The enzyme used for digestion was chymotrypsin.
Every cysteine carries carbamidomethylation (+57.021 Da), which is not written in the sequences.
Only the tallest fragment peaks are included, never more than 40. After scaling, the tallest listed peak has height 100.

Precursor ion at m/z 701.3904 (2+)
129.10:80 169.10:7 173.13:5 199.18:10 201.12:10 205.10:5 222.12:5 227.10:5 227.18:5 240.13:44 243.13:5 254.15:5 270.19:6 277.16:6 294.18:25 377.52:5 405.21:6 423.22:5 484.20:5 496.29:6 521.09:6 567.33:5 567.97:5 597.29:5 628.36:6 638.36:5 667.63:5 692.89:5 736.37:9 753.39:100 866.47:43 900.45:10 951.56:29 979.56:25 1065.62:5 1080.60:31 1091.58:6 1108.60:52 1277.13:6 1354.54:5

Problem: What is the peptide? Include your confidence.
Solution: RIPEAADLLEKF
Posterior probability: 0.99

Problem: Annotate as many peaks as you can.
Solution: b7 (753.39), b10 (1108.60), b8 (866.47), a10 (1080.60), a9 (951.56), b9 (979.56), y2 (294.18), internal-LL-CO (199.18), b7-NH3 (736.37), y2-NH3 (277.16), y3-H2O (405.21), b2 (270.19), b4 (496.29), b10-NH3 (1091.58), internal-PE (227.10), internal-PEAAD (484.20), internal-LL (227.18), internal-PEAADL (597.29), b5 (567.33), b6 (638.36), internal-LE (243.13), y3 (423.22)

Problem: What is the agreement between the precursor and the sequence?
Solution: The calculated value is m/z 701.3905, and the resulting error is -0.1 ppm.

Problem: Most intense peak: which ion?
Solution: The ion b7 gives the peak at m/z 753.39; it corresponds to the first 7 residues (RIPEAAD), charge 1+.

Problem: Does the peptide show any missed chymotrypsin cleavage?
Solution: 2 missed: after L8 and L9.

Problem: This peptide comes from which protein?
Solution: Bifunctional glyoxylate cycle protein (icl-1, Q10663), residues 934 to 945.